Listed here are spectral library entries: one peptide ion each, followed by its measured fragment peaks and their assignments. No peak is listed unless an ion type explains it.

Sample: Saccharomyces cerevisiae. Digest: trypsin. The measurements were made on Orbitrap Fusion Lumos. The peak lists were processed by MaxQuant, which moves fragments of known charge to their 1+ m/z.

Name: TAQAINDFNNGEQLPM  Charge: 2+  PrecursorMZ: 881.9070
200.103=2 int AQ
247.111=100 y2
301.151=6 b3
313.188=1 int QAI
315.130=2 int GEQ
344.194=1 a4
354.178=1 b4-H2O
360.196=4 y3
372.189=11 b4
429.174=1 int NGEQ
457.278=1 a5
467.263=2 b5-H2O
485.274=7 b5
491.189=1 int NDFN
599.316=1 b6
714.342=3 b7
861.412=2 b8
975.446=1 b9
1032.442=3 y9-NH3
1072.473=1 b10-NH3
1089.499=2 b10
1129.494=1 b11-NH3
1257.552=1 b12-H2O
1258.537=3 b12-NH3
1275.563=3 b12
1386.596=2 b13-NH3
1403.624=2 b13
1499.681=2 b14-NH3
1516.707=2 b14
Reliability: 0.99

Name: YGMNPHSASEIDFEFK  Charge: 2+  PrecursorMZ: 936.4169
207.124=13 int PH-CO
221.092=18 b2
235.119=33 int PH
246.091=8 int MN
276.171=11 y2-H2O
277.118=13 int FE
294.182=83 y2
303.113=8 int GMN
352.133=11 b3
392.146=8 int DFE
405.214=23 y3-H2O
423.225=13 y3
466.176=16 b4
546.203=7 b5-NH3
570.293=43 y4
609.264=10 int PHSASE
672.293=12 a6
683.262=15 b6-NH3
685.321=20 y5
700.288=18 b6
787.321=13 b7
798.404=16 y6
841.339=7 b8-NH3
858.357=7 b8
1014.479=24 y8
1074.432=24 b10
1085.516=42 y9
1172.548=100 y10
1187.516=19 b11
1284.531=8 b12-H2O
1388.651=14 y12-H2O
Reliability: 0.99

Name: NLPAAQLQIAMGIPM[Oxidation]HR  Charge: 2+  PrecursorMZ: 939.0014
200.139=38 a2
228.135=22 b2
240.135=34 int PAA
368.194=41 int PAAQ
481.278=25 int PAAQL
492.269=39 y4-CH4SO
556.268=74 y4
595.322=12 b6
609.338=25 int PAAQLQ
708.408=14 b7
726.376=33 y6
857.416=27 y7
864.456=43 y8-CH4SO
928.455=80 y8
977.542=30 y9-CH4SO
1041.541=74 y9
1105.599=62 y10-CH4SO
1169.598=60 y10
1218.686=42 y11-CH4SO
1282.686=45 y11
1346.747=34 y12-CH4SO
1410.744=22 y12
1417.781=33 y13-CH4SO
1481.778=12 y13
1488.826=10 y14-CH4SO
1552.813=10 y14
1585.871=30 y15-CH4SO
1649.869=100 y15
Reliability: 0.98